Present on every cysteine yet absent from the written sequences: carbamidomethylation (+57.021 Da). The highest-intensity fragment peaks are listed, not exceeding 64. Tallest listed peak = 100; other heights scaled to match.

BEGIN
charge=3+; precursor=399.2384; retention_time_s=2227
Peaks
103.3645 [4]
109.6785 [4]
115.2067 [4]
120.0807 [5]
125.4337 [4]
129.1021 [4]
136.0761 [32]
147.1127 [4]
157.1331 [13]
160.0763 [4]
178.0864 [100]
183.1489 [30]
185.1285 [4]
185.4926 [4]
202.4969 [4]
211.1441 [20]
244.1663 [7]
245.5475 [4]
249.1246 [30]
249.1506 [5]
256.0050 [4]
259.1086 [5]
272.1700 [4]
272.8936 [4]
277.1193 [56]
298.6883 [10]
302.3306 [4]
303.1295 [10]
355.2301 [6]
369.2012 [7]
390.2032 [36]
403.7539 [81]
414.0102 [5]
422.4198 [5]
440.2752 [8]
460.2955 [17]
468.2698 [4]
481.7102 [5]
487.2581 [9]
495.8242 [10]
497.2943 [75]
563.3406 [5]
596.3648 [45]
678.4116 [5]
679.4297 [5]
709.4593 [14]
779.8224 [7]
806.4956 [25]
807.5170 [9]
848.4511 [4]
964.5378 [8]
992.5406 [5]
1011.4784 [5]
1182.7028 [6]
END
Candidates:
  [Acetyl]-YALPLVGHRK, probability 0.99
Monoisotopic mass: 1194.6873 Da
Mass error: +5.0 ppm
Cleavages seen: 7 of 9
Taxon: Homo sapiens
Peak annotations: 147.1127 y1+, 440.2752 y3+, 497.2943 y4+, 249.1506 y4++, 596.3648 y5+, 298.6883 y5++, 709.4593 y6+, 355.2301 y6++, 806.4956 y7+, 403.7539 y7++, 460.2955 y8++, 277.1193 b2+, 390.2032 b3+, 487.2581 b4+, 129.1021 y1-H2O+, 259.1086 b2-H2O+, 178.0864 a1+, 249.1246 a2+, 157.1331 internal-AL-CO, 183.1489 internal-LP-CO, 185.1285 internal-AL, 211.1441 internal-LP, 136.0761 Imm-Y

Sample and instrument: The sample originates from Homo sapiens. The sample was digested using trypsin. For these spectra the fragmentation method was HCD.